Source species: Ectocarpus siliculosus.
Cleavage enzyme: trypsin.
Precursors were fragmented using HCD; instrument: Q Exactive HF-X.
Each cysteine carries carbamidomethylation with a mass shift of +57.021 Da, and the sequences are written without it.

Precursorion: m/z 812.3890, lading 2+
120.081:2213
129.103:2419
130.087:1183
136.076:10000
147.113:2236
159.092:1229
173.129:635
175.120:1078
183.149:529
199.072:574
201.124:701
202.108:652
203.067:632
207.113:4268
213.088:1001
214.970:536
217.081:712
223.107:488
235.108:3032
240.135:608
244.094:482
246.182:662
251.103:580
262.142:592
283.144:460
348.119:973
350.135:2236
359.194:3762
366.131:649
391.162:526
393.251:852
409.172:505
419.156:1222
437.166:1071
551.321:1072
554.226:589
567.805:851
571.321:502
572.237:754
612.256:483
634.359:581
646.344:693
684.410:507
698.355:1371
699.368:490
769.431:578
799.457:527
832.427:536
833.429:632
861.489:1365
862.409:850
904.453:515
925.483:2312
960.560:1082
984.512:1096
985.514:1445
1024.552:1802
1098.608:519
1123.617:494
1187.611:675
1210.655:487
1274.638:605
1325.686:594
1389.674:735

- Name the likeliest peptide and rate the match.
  {"YADSYVNIM[Oxidation]SAFVK": "99%"}

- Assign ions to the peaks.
  immonium F 120.081 | y1-18 129.103 | y1-17 130.087 | immonium Y 136.076 | y1 147.113 | internal DS 203.067 | a2 207.113 | internal SY-28 223.107 | b2 235.108 | y2 246.182 | internal SY 251.103 | internal DSY-18 348.119 | b3 350.135 | internal DSY 366.131 | y3 393.251 | a4 409.172 | b4-18 419.156 | b4 437.166 | y5 551.321 | y6-64 634.359 | y6 698.355 | y8-64 861.489 | y8 925.483 | y9 1024.552 | y10-64 1123.617 | y10 1187.611 | y11-64 1210.655 | y11 1274.638 | y12 1389.674
Looks chimeric with: RVEVSLNEGLSESEAWSSLPDK (3+), giving y2 262.142 | y3 359.194 | b5 571.321 | y6 646.344 | y7 832.427 | b9 984.512